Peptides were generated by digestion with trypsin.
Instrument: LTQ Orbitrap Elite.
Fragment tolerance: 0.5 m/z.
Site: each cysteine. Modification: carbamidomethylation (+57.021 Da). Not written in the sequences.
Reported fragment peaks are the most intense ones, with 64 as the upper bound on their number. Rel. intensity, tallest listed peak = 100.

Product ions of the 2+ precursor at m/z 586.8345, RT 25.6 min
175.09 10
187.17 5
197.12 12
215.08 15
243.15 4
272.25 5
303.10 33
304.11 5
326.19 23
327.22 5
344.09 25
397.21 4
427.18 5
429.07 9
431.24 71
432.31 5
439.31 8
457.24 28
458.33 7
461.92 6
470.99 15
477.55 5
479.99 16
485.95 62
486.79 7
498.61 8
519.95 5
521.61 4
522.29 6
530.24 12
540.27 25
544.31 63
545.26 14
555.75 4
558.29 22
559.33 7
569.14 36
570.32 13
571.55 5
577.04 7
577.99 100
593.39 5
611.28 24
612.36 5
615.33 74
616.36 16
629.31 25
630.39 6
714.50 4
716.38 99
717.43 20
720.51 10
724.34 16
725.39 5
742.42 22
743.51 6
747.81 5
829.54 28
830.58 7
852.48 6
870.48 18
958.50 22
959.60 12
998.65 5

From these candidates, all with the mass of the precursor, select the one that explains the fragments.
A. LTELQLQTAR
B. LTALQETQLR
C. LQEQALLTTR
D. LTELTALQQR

(D)

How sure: 0.99
Ions assigned: y(1)+ = 175.09 | a(2)+ = 187.17 | b(2)-H2O+ = 197.12 | b(2)+ = 215.08 | y(2)+ = 303.10 | b(3)-H2O+ = 326.19 | b(3)+ = 344.09 | y(3)+ = 431.24 | y(3)+ iso1 = 432.31 | b(4)-H2O+ = 439.31 | b(4)+ = 457.24 | b(4)+ iso1 = 458.33 | y(8)++ = 479.99 | y(9)++ or a(5)+ = 530.24 | b(5)-H2O+ = 540.27 | y(4)+ = 544.31 | y(4)+ iso1 = 545.26 | b(5)+ = 558.29 | b(5)+ iso1 = 559.33 | parent-H2O++ = 577.99 | b(6)-H2O+ = 611.28 | b(6)-H2O+ iso1 = 612.36 | y(5)+ = 615.33 | y(5)+ iso1 = 616.36 | b(6)+ = 629.31 | b(6)+ iso1 = 630.39 | a(7)+ = 714.50 | y(6)+ = 716.38 | y(6)+ iso1 = 717.43 | b(7)-H2O+ = 724.34 | b(7)+ = 742.42 | b(7)+ iso1 = 743.51 | y(7)+ = 829.54 | y(7)+ iso1 = 830.58 | b(8)-H2O+ = 852.48 | b(8)+ = 870.48 | y(8)+ = 958.50 | y(8)+ iso1 = 959.60 | b(9)+ = 998.65